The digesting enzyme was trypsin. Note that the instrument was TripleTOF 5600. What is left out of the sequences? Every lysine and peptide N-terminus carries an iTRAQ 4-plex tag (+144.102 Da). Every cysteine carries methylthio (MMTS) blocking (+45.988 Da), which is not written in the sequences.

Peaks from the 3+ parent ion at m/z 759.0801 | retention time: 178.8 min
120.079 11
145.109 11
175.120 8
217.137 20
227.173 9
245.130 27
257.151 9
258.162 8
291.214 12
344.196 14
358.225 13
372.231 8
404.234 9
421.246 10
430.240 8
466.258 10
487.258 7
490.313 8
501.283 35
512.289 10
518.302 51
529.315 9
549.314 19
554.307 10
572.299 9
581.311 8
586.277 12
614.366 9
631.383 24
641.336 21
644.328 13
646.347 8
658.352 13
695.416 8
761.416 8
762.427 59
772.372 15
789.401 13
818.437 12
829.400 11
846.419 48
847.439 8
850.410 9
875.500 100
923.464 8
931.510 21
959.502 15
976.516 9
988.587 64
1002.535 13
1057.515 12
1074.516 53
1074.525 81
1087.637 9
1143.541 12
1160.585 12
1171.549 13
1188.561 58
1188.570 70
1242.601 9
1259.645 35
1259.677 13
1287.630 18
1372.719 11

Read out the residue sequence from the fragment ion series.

Precursor m/z 759.0801, charge 3+, neutral mass 2274.218 Da.

y series, reading in from the C-terminus, initial value water plus a proton (19.018):
y1 175.120: +156.102 = R
y3 421.246: +246.126 = a gap that fits F + V (order open)
y4 518.302: +97.056 = P
y5 631.383: +113.081 = L/I
y6 762.427: +131.044 = M
y7 875.500: +113.073 = L/I
y8 988.587: +113.087 = L/I
y9 1087.637: +99.050 = V
The last y ion falls 1187.59 short of MH+, which corresponds to an open gap

b ladder, read from the N-terminal end, beginning with a proton (1.007):
b 529.315: +528.308 = an open gap
b 658.352: +129.037 = E
b 789.401: +131.049 = M
b 846.419: +57.018 = G
b 959.502: +113.083 = L/I
b 1074.525: +115.023 = D
b 1188.570: +114.045 = N
b 1287.630: +99.060 = V

Together the steps give (528.308 Da)EMGLDNVLLMLP(246.126 Da)R, with each open stretch written as its mass. Mass does not tell L from I, so L stands for either.

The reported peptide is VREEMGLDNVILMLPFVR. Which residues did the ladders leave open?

Gap 528.308 -> [iTRAQ4plex]-VRE (528.314)
Gap 246.126 -> FV (246.137)
Peptide mass: 2274.235 Da (calculated).

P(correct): 0.99
Annotation:
mz,ion
175.120,y1
421.246,y3
518.302,y4
631.383,y5
762.427,y6
875.500,y7
988.587,y8
1087.637,y9
529.315,b3
658.352,b4
789.401,b5
846.419,b6
959.502,b7
1074.525,b8
1188.570,b9
1287.630,b10
644.328,b10++
501.283,y4-NH3
614.366,y5-NH3
512.289,b3-NH3
641.336,b4-NH3
772.372,b5-NH3
829.400,b6-NH3
1057.515,b8-NH3
1171.549,b9-NH3
586.277,b9-NH3++
931.510,a7
1259.645,a10
227.173,internal-IL
245.130,internal-LM
120.079,immonium F
145.109,cleaved tag